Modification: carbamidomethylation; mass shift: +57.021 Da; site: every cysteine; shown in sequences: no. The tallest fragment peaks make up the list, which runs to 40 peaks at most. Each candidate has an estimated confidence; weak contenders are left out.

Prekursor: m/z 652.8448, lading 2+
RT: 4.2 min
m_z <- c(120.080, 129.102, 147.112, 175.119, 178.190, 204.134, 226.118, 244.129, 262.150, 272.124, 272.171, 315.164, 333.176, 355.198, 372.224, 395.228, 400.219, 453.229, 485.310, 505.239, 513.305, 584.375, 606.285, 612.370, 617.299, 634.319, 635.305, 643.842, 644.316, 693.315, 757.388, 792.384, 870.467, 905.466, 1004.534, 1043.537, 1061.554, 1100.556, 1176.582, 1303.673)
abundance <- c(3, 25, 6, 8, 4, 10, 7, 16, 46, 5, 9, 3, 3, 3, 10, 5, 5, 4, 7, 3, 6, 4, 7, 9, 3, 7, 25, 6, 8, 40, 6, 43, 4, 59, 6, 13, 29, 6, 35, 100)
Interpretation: KDGVLVSTQDSR (confidence 99%)
PTMs: none | Monoisotopic mass: 1303.6732 Da | Mass error: +1.4 ppm | Explained intensity: 61%
Explained peaks: 175.12 = y1, 226.12 = b2-H2O, 244.13 = b2, 262.15 = y2, 272.12 = int. DGV, 372.22 = a4, 400.22 = b4, 485.31 = a5, 505.24 = y4, 513.31 = b5, 584.38 = a6, 606.29 = y5, 612.37 = b6, 643.84 = p-H2O++, 693.32 = y6, 792.38 = y7, 905.47 = y8, 1004.53 = y9, 1043.54 = b10, 1061.55 = y10, 1176.58 = y11

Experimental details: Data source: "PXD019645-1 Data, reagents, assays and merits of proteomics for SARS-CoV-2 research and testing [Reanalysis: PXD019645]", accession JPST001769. Digested with trypsin. The mass spectrometer was Orbitrap Fusion Lumos.